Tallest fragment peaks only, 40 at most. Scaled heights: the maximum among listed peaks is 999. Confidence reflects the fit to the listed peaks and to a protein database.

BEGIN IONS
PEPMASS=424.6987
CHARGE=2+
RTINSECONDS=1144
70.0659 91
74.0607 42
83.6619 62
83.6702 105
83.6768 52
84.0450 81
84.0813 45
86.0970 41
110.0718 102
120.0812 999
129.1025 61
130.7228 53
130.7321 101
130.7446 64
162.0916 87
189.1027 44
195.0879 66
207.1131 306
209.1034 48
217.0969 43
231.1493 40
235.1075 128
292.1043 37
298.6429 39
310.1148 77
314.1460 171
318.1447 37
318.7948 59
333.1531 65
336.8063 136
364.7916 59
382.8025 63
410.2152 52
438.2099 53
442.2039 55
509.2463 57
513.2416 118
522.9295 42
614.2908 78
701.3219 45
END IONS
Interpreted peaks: 120.0812 = immonium F; 207.1131 = a2; 314.1460 = y3; 235.1075 = b2; 513.2416 = y5; 110.0718 = immonium H; 84.0450 = immonium Q-NH3; 614.2908 = y6; 442.2039 = y4; 438.2099 = int. TAQH; 209.1034 = int. HA; 701.3219 = y7; 217.0969 = b2-H2O; 74.0607 = immonium T; 298.6429 = y6-H2O++; 318.1447 = b3-H2O
Ranked matches:
* FSTAQHAS (0.99)
PTMs: none; Molecular formula: C36H53N11O13; Calculated monoisotopic mass: 847.3824 Da; Precursor mass error: +0.5 ppm; Backbone bonds with an ion: 5 of 7; Protein's organism: Homo sapiens; Precursor neutral mass: 847.383 Da; Stretches of unproven order: H6-S8

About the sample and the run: The sample was obtained from Homo sapiens. Recorded for this sample: strain: Fibro-iPSC; material: cells; treatment: untreated; extract: MHC class I immunoprecipitation (W6/32). No enzymatic digestion preceded the measurement of these peptides. Note that the instrument was Q Exactive HF.